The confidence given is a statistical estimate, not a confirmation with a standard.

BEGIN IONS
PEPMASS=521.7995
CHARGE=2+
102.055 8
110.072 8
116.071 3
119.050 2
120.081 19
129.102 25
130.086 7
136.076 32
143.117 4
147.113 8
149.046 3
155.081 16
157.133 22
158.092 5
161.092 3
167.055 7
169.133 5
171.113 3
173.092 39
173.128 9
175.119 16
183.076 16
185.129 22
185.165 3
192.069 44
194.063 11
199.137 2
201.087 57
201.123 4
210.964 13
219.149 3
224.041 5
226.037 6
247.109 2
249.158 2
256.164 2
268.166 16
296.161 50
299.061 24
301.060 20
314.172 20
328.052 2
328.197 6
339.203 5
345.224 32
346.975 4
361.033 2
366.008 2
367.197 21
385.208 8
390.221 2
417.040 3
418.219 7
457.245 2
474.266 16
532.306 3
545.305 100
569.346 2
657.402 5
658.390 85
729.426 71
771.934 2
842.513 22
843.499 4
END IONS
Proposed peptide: EALAIAEGIR
Confidence: confident
Formula: C45H79N13O15 | Matched intensity: 65% | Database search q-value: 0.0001 | Source protein: Aspartate--tRNA(Asp/Asn) ligase (aspS, O32038) | Residues: 58-67 | Organism: Bacillus subtilis
What each peak is: 102.06: a1; 143.12: int GI-CO; 157.13: int AL-CO; 158.09: y1-NH3; 171.11: int GI; 173.09: a2; 175.12: y1; 183.08: b2-H2O; 185.13: int AL; 201.09: b2; 256.16: int ALA; 296.16: b3-H2O; 314.17: b3; 328.20: y3-NH3; 345.22: y3; 367.20: b4-H2O; 385.21: b4; 457.25: y4-NH3; 474.27: y4; 545.31: y5; 658.39: y6; 729.43: y7; 842.51: y8

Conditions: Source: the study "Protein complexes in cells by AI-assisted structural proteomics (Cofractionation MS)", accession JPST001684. Sample organism: Bacillus subtilis subsp. subtilis str. 168. Recorded for this sample: strain: 168. Digested with trypsin. For these measurements the instrument was Q Exactive.